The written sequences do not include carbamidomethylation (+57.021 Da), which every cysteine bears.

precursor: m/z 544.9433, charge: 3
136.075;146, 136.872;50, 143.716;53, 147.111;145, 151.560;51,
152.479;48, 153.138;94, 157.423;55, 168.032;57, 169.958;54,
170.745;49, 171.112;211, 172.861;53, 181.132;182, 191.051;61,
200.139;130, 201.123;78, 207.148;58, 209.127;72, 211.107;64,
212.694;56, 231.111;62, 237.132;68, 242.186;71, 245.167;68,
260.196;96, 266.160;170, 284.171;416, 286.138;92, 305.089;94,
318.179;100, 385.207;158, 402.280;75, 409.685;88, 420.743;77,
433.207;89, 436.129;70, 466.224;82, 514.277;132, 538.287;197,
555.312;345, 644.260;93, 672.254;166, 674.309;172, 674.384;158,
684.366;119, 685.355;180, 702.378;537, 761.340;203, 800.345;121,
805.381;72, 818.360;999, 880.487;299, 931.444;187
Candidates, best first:
1) [+42.0106]-KVDLGFIGSCMVHK (confidence 90%)
Modifications: acetylation on the N-terminus
Monoisotopic mass: 1631.8164 Da
Error: -5.1 ppm
Bonds covered: 10 of 13
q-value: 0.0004
Source protein: Aconitase (Fjoh_1951, A5FII7)
Residues: 747-760
Measured neutral mass: 1631.808 Da
Order not fixed by the main ion series: V2-D3, L4-G5, M11-V12
Peaks accounted for: y1 147.111 | b1 171.112 | int(VH) 237.132 | a2 242.186 | y2-H2O 266.160 | y2 284.171 | int(DLG) 286.138 | int(GSC) 305.089 | int(LGF) 318.179 | b3 385.207 | y7++ 409.685 | int(DLGF) 433.207 | int(GSCM) 436.129 | y8++ 466.224 | y4 514.277 | b5-NH3 538.287 | b5 555.312 | y5 674.309 | a6 674.384 | b6-H2O 684.366 | b6-NH3 685.355 | b6 702.378 | y6 761.340 | y7-H2O 800.345 | y7 818.360 | y8 931.444

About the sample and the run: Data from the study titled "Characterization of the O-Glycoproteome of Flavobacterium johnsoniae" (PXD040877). The specimen is from Flavobacterium johnsoniae UW101. Recorded for this sample: strain: UW101; material: soluble fraction; extract: SDS-PAGE gel bands, trypsin digest. Proteolysis was carried out with trypsin. The measurements were made on Orbitrap Fusion Lumos.